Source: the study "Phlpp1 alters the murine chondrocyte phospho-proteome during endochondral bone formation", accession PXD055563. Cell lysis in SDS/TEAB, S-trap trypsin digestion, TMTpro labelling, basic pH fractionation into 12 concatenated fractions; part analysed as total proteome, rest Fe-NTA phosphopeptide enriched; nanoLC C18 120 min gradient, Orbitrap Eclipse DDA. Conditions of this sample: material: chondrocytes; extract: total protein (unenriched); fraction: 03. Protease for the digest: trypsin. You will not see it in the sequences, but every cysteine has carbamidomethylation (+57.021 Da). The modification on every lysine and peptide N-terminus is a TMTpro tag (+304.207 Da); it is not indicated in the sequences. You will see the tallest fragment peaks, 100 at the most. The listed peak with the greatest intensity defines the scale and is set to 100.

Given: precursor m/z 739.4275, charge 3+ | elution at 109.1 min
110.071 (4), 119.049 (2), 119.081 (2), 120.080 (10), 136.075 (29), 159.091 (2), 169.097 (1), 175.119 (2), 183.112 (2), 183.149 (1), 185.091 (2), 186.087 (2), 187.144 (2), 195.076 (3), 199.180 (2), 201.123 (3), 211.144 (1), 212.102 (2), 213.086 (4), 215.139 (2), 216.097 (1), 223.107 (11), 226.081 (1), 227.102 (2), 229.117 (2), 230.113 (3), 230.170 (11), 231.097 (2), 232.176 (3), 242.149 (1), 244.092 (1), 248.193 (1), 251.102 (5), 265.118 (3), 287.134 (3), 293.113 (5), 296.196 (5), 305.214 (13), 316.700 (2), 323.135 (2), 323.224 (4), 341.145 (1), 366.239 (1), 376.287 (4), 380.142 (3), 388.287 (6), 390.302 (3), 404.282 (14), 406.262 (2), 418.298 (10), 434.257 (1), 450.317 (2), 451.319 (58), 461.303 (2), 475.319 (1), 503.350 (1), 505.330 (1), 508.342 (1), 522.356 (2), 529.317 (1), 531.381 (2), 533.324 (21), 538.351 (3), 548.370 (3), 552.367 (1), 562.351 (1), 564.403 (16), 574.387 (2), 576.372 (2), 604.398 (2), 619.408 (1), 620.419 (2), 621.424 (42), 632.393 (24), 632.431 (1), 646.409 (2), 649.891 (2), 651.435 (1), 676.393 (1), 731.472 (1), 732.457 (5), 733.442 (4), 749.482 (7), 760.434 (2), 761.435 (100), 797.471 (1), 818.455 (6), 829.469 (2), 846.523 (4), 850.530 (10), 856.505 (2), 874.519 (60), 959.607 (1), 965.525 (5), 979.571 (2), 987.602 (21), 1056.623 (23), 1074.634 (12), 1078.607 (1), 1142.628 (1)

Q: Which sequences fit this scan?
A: VEVELLSYETQGLK
Confidence in the match: 99%
Alternative assignments: nothing close

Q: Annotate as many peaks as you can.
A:
761.435	b4
874.519	b5
451.319	y1
621.424	y3
136.075	immonium Y
632.393	b3
1056.623	b7-H2O
987.602	b6
533.324	b2
564.403	y2
404.282	b1
305.214	intact tag
1074.634	b7
223.107	SY-CO internal
850.530	y5
749.482	y4
732.457	y4-NH3
251.102	SY internal
293.113	YE internal
733.442	a4
376.287	a1
213.086	ET-H2O internal
846.523	a5
230.113	TQ internal
287.134	TQG internal
265.118	YE-CO internal
201.123	LS internal
380.142	SYE internal
183.112	LS-H2O internal
212.102	TQ-H2O internal
186.087	QG internal
604.398	a3
229.117	EV internal
231.097	ET internal
979.571	y6
856.505	b5-H2O
505.330	a2
731.472	y4-H2O
959.607	a6
1142.628	y7

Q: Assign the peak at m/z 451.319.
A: m/z 451.319: y1, the last residue (K), charge 1+.